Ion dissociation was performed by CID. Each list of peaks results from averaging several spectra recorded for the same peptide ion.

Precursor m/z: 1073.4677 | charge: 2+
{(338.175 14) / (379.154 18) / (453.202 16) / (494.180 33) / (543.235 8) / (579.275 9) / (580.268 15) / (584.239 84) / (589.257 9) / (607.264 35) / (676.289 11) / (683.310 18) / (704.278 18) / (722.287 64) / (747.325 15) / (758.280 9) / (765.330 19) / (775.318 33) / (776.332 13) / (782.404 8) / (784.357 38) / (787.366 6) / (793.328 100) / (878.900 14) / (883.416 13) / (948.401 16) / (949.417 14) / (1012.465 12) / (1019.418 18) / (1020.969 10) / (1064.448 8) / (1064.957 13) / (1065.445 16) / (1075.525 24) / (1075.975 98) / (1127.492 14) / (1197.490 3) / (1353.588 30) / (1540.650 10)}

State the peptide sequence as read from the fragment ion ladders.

The precursor appears at m/z 1073.4677 with charge 2+; its neutral mass is 2144.921 Da.

Reading from the C-terminal end, the y series starts at water plus a proton (19.018):
y2 338.175: +319.157 = possibly R + Y
y3 453.202: +115.027 = D
y4 584.239: +131.037 = M
y5 683.310: +99.071 = V
y6 784.357: +101.047 = T
y7 883.416: +99.059 = V
y8 1012.465: +129.049 = E
y9 1127.492: +115.027 = D
y11 1353.588: +226.096 = possibly E + P
From the end of the y ladder to the whole peptide (MH+): 792.34 = a gap of unknown composition

Take a proton (1.007) as the start and read the b series from the N-terminus:
b 379.154: +378.147 = a gap of unknown composition
b 494.180: +115.026 = D
b 607.264: +113.084 = L/I
b 722.287: +115.023 = D
b 793.328: +71.041 = A
b 1019.418: +226.090 = possibly E + P

What the steps support is (378.147 Da)DLDA(226.090 Da)DEVTVMD(319.157 Da); they leave the rest open. I and L are not distinguished.

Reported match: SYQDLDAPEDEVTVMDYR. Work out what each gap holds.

378.147: SYQ, 378.154 by calculation
226.090: PE, 226.095 by calculation
319.157: YR, 319.164 by calculation
The whole peptide comes to 2144.921 Da, against 2144.921 measured.

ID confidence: 99%
Annotation: b7 = 793.328 | y4 = 584.239 | b6 = 722.287 | y6 = 784.357 | b5 = 607.264 | b7-H2O = 775.318 | b4 = 494.180 | y11 = 1353.588 | a7 = 765.330 | b9 = 1019.418 | y5 = 683.310 | b3 = 379.154 | b6-H2O = 704.278 | parent-NH3^2 iso1 = 1065.445 | y16^2 = 948.401 | y3 = 453.202 | y9 = 1127.492 | y2 = 338.175 | b7-H2O iso1 = 776.332 | y7 = 883.416 | parent-NH3^2 = 1064.957 | y8 = 1012.465 | b5-H2O = 589.257 | a5 = 579.275 | parent-H2O^2 = 1064.448